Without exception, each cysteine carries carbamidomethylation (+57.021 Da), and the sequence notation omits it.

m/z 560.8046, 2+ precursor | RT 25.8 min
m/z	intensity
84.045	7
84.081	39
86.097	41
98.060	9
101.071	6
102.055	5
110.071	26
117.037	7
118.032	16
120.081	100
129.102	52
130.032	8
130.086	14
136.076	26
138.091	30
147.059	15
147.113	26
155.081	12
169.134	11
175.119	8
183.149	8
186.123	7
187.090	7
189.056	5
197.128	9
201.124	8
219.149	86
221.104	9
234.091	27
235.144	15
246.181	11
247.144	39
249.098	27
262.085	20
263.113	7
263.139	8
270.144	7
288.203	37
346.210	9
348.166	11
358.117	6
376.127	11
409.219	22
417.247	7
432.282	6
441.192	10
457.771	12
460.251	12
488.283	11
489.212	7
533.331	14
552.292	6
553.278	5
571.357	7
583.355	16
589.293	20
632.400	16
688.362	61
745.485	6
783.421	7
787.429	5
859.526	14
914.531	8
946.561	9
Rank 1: [Carbamyl]-MSNLVTSVVK
Estimated confidence: 0.80
Neutral mass: 1119.595 Da
Assignments:
84.081,Imm-K-NH3
86.097,Imm-L/I
129.102,y1-H2O
130.086,y1-NH3
147.059,a1
147.113,y1
234.091,a2
246.181,y2
262.085,b2
358.117,b3-H2O
376.127,b3
432.282,y4
489.212,b4
533.331,y5
552.292,precursor-NH3^2
632.400,y6
745.485,y7
859.526,y8
946.561,y9

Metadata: The sample: method: data-dependent acquisition. The sample was digested using trypsin. Precursors were fragmented using HCD.